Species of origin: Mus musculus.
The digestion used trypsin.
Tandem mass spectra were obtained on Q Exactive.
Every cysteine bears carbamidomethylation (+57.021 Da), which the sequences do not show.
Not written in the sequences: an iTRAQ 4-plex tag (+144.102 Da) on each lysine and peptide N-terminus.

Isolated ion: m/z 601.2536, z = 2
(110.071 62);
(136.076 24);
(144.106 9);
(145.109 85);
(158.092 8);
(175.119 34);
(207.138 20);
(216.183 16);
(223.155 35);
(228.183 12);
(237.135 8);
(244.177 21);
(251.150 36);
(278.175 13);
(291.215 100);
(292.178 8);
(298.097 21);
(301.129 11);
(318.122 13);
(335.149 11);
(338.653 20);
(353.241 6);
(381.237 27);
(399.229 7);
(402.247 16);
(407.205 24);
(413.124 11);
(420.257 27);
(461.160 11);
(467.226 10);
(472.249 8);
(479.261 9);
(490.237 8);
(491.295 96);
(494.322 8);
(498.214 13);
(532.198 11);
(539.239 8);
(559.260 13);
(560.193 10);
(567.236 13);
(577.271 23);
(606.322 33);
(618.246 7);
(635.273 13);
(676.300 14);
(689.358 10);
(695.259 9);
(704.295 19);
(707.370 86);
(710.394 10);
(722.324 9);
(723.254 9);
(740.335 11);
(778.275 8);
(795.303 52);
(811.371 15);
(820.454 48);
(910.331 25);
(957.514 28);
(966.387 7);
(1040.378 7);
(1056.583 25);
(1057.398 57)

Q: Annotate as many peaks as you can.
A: 175.119 y1; 335.149 y2; 498.214 y3; 635.273 y4; 795.303 y5; 910.331 y6; 292.178 b1; 407.205 b2; 567.236 b3; 704.295 b4; 158.092 y1-NH3; 318.122 y2-NH3; 618.246 y4-NH3; 778.275 y5-NH3; 539.239 a3; 676.300 a4; 413.124 int(DCH); 461.160 int(CHY); 110.071 imm(H); 136.076 imm(Y); 145.109 whole tag

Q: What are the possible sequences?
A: FDCHYCR - confident, 99%

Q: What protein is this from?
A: Four and a half LIM domains protein 1 (Fhl1, P97447), residues 5 to 11.

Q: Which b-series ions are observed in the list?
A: b1, b2, b3 and b4.